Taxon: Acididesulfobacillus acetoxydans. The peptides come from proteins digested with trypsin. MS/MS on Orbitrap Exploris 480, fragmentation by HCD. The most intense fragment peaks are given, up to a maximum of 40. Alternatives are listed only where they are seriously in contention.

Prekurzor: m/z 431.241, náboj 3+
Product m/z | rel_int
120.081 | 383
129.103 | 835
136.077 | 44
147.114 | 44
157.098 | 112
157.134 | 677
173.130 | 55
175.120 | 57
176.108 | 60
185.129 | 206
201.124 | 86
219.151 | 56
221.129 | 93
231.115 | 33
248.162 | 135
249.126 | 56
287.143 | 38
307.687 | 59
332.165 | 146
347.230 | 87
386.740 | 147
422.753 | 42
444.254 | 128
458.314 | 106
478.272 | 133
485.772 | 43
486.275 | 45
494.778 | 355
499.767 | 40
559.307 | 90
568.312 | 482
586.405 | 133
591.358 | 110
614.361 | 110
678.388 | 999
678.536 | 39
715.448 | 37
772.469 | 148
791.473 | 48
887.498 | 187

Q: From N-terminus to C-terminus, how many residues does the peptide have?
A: Residue count: 12.

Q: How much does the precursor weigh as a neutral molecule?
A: 1290.701 Da, where the mass equals 3 times (m/z − 1.00728).

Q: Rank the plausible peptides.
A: {"GVFTDGEKAVLR": "confident"}

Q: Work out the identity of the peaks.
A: a2 = 129.10 | y10^2 = 568.31 | imm(F) = 120.08 | y9^2 = 494.78 | y8 = 887.50 | y7 = 772.47 | y7^2 = 386.74 | y5 = 586.41 | y8^2 = 444.25 | b2 = 157.10 | y4 = 458.31 | int FT-CO = 221.13 | b11^2 = 559.31 | y1 = 175.12 | int FT = 249.13 | y9-H2O^2 13C = 486.28 | y9-H2O^2 = 485.77 | y6 = 715.45 | int FT-H2O = 231.12
Likely co-fragmented peptide: ALSLMVTK (2+), giving y1 = 147.11 | b2 = 185.13 | y2 = 248.16 | y3 = 347.23 | y4 = 478.27 | y5 = 591.36 | y6 = 678.39 | y7 = 791.47